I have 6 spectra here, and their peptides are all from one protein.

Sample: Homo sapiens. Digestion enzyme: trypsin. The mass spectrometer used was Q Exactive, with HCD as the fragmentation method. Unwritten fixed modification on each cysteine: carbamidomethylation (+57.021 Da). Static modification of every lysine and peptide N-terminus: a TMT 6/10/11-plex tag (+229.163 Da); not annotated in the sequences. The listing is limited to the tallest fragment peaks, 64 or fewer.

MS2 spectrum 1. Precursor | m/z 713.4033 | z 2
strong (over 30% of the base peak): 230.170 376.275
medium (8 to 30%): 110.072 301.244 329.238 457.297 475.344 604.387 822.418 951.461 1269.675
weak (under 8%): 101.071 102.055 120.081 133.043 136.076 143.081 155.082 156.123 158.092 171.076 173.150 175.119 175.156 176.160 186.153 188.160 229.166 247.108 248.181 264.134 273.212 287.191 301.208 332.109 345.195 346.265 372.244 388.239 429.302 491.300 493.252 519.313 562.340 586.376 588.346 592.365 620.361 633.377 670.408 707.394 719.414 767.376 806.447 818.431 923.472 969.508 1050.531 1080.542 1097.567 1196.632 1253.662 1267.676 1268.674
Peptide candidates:
1) VQYSDEVK (99%)
Fragment assignments: 376.275 [y1], 475.344 [y2], 604.387 [y3], 719.414 [y4], 806.447 [y5], 969.508 [y6], 1097.567 [y7], 329.238 [b1], 457.297 [b2], 620.361 [b3], 707.394 [b4], 822.418 [b5], 951.461 [b6], 1050.531 [b7], 586.376 [y3-18], 1080.542 [y7-17], 301.244 [a1], 429.302 [a2], 592.365 [a3], 923.472 [a6], 332.109 [int SDE], 101.071 [immonium Q], 102.055 [immonium E], 136.076 [immonium Y], 230.170 [cleaved tag]

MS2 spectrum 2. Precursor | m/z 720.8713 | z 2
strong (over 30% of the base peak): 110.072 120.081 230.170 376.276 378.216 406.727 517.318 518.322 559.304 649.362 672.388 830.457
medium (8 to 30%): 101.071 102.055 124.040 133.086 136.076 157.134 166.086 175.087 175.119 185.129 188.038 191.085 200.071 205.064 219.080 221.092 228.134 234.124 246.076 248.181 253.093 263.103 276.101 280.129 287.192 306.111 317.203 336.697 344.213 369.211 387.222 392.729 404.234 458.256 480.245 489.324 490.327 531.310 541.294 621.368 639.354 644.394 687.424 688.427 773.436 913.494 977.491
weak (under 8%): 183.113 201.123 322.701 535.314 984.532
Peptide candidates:
1) GGNTLTGM[Oxidation]ALNF (99%)
Fragment assignments: 166.086 [y1], 280.129 [y2], 287.192 [b1], 344.213 [b2], 458.256 [b3], 559.304 [b4], 672.388 [b5], 773.436 [b6], 830.457 [b7], 977.491 [b8], 263.103 [y2-17], 541.294 [b4-18], 913.494 [b8-64], 984.532 [b9-64], 531.310 [a4], 644.394 [a5], 276.101 [int GM[Oxidation]A], 306.111 [int TGM[Oxidation]], 120.081 [immonium F], 230.170 [cleaved tag]

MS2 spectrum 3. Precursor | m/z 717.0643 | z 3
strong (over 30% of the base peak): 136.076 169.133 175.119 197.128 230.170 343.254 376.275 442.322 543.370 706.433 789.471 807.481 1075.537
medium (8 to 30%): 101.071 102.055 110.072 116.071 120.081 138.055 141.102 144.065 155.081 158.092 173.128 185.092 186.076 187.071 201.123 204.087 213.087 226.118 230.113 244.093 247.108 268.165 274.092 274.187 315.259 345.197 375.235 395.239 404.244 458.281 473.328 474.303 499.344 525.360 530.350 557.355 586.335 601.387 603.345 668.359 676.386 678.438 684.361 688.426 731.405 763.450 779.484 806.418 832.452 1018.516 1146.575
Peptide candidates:
1) LVTYTPVAGGETQEVTVR (99%)
Fragment assignments: 175.119 [y1], 274.187 [y2], 375.235 [y3], 474.303 [y4], 603.345 [y5], 731.405 [y6], 832.452 [y7], 1018.516 [y9], 1075.537 [y10], 1146.575 [y11], 343.254 [b1], 442.322 [b2], 543.370 [b3], 706.433 [b4], 807.481 [b5], 158.092 [y1-17], 525.360 [b3-18], 688.426 [b4-18], 789.471 [b5-18], 315.259 [a1], 678.438 [a4], 779.484 [a5], 169.133 [int PV-28], 173.128 [int VT-28], 187.071 [int GE], 197.128 [int PV], 201.123 [int VT], 230.113 [int TQ], 244.093 [int GGE], 268.165 [int PVA], 101.071 [immonium Q], 102.055 [immonium E], 136.076 [immonium Y], 230.170 [cleaved tag]

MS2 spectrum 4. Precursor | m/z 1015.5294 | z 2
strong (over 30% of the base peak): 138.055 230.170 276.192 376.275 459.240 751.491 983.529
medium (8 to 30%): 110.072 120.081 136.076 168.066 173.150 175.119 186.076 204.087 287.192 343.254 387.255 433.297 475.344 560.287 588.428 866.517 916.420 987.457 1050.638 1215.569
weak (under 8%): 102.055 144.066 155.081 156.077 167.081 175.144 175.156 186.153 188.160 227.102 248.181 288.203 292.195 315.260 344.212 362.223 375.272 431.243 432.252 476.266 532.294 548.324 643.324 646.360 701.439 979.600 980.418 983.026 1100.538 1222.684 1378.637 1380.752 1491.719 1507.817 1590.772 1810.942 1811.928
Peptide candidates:
1) GGN[Deamidated]TM[Oxidation]TGDAIDYLVK (98%)
Fragment assignments: 376.275 [y1], 475.344 [y2], 588.428 [y3], 751.491 [y4], 866.517 [y5], 979.600 [y6], 1050.638 [y7], 1222.684 [y9], 287.192 [b1], 344.212 [b2], 459.240 [b3], 560.287 [b4], 980.418 [b8], 1507.817 [y12-64], 643.324 [b5-64], 916.420 [b8-64], 987.457 [b9-64], 1100.538 [b10-64], 1215.569 [b11-64], 1378.637 [b12-64], 1491.719 [b13-64], 431.243 [a3], 532.294 [a4], 983.529 [parent-64^2+], 136.076 [immonium Y], 230.170 [cleaved tag]

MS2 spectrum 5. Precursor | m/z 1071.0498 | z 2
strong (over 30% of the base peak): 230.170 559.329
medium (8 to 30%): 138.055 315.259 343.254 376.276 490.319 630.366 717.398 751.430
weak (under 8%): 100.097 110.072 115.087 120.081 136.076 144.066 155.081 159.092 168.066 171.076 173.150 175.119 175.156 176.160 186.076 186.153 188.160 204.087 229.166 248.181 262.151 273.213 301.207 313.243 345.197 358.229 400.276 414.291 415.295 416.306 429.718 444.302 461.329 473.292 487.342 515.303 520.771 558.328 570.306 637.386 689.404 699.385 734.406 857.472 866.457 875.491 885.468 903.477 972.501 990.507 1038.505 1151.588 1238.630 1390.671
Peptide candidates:
1) LTDASWSIGDDNFNK (99%)
Fragment assignments: 376.276 [y1], 490.319 [y2], 637.386 [y3], 751.430 [y4], 866.457 [y5], 1038.505 [y7], 1151.588 [y8], 1238.630 [y9], 343.254 [b1], 444.302 [b2], 559.329 [b3], 630.366 [b4], 717.398 [b5], 903.477 [b6], 990.507 [b7], 1390.671 [b11], 473.292 [y2-17], 734.406 [y4-17], 699.385 [b5-18], 885.468 [b6-18], 972.501 [b7-18], 315.259 [a1], 416.306 [a2], 689.404 [a5], 120.081 [immonium F], 159.092 [immonium W], 230.170 [cleaved tag]

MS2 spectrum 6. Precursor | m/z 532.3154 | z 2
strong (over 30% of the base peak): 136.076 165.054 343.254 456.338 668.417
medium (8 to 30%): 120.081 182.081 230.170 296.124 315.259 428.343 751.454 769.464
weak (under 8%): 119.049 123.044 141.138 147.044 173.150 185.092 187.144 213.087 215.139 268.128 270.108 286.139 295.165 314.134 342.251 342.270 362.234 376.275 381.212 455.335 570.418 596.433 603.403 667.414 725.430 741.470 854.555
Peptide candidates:
1) LIPDTLY (95%)
Fragment assignments: 182.081 [y1], 295.165 [y2], 343.254 [b1], 456.338 [b2], 668.417 [b4], 769.464 [b5], 751.454 [b5-18], 315.259 [a1], 428.343 [a2], 741.470 [a5], 185.092 [int PD-28], 187.144 [int TL-28], 213.087 [int PD], 215.139 [int TL], 296.124 [int PDT-18], 314.134 [int PDT], 136.076 [immonium Y], 230.170 [cleaved tag]

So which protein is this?
Collagen alpha-1(XII) chain (COL12A1, Q99715).